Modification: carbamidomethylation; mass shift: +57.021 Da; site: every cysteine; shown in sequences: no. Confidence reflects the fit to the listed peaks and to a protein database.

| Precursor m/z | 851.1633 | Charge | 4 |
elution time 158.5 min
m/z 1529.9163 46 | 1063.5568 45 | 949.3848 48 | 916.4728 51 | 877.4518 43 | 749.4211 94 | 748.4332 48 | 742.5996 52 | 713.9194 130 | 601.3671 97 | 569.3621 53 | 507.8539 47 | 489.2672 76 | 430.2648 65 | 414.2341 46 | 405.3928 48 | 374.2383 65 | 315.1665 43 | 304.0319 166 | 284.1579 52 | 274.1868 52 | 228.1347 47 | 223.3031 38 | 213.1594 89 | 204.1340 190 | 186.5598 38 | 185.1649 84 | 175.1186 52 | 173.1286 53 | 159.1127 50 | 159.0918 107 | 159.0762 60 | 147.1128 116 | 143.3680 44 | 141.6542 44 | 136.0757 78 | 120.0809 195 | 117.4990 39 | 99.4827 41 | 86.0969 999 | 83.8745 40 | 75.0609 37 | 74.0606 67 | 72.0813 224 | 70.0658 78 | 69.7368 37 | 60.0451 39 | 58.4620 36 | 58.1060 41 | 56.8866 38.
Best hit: TVHASAVGAWGEFEVTHDNSDITSAAFLNGIGK
Conf.: 0.60
Measured neutral mass: 3400.624 Da
Annotated peaks: 86.10 Imm-L/I | 72.08 Imm-V | 120.08 Imm-F | 204.13 y2 | 147.11 y1 | 159.09 Imm-W | 601.37 y6 | 74.06 y1^2 | 374.24 y4 | 159.08 AS internal | 173.13 a2 | 159.11 y3^2 | 748.43 y7 | 228.13 LN internal | 315.17 SAVG internal | 60.05 Imm-S

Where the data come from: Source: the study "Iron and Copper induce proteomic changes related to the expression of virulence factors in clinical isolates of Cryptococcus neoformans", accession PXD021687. Source species: Cryptococcus neoformans VNI. Digestion: trypsin. The instrument was Q Exactive HF.